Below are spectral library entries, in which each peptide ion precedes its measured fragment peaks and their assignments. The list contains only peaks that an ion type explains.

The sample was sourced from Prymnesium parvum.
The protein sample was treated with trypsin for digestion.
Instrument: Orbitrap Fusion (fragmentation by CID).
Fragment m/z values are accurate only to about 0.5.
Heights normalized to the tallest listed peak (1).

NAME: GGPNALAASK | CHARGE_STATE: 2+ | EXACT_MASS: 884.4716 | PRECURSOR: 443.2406
m/z | Intensity | Annotation
---: | ---: | ---:
129.15 | 0.06 | y1-H2O
147.04 | 0.08 | y1
212.13 | 0.08 | b3
216.06 | 0.09 | y2-H2O
234.24 | 0.23 | y2
305.15 | 0.16 | y3
326.07 | 0.09 | b4
359.13 | 0.06 | y4-NH3
376.19 | 0.30 | y4
380.18 | 0.22 | b5-NH3
386.23 | 1.00 | y8++
397.25 | 0.15 | b5
434.04 | 0.71 | precursor-H2O++
489.31 | 0.39 | y5
510.22 | 0.09 | b6
560.24 | 0.20 | y6
581.24 | 0.08 | b7
652.36 | 0.09 | b8
674.22 | 0.08 | y7
739.43 | 0.07 | b9
Certainty: 0.99

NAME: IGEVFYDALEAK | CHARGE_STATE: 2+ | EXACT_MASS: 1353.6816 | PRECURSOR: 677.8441
m/z | Intensity | Annotation
---: | ---: | ---:
218.10 | 0.11 | y2
300.24 | 0.53 | b3
329.26 | 0.29 | y3-H2O
347.24 | 0.29 | y3
371.22 | 0.34 | a4
399.33 | 0.84 | b4
518.35 | 0.18 | a5
531.43 | 0.27 | y5
546.34 | 0.54 | b5
547.30 | 0.25 | b5 isotope
646.42 | 0.35 | y6
709.45 | 0.24 | b6
710.47 | 0.11 | b6 isotope
809.46 | 0.90 | y7
956.57 | 1.00 | y8
1008.65 | 0.13 | b9
1055.61 | 0.25 | y9
Certainty: 0.99

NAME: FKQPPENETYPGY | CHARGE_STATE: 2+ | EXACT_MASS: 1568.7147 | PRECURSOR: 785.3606
m/z | Intensity | Annotation
---: | ---: | ---:
276.20 | 0.05 | b2
336.17 | 0.66 | y3
404.10 | 0.11 | b3
499.20 | 0.05 | y4
727.52 | 0.06 | b6
776.37 | 0.25 | precursor-H2O++
841.54 | 0.04 | b7
1166.53 | 0.30 | y10
1167.37 | 0.06 | y10 isotope
1217.59 | 0.04 | b10-NH3
1234.65 | 1.00 | b10
1235.59 | 0.35 | b10 isotope
1294.47 | 0.06 | y11
1295.52 | 0.04 | y11 isotope
Certainty: 0.99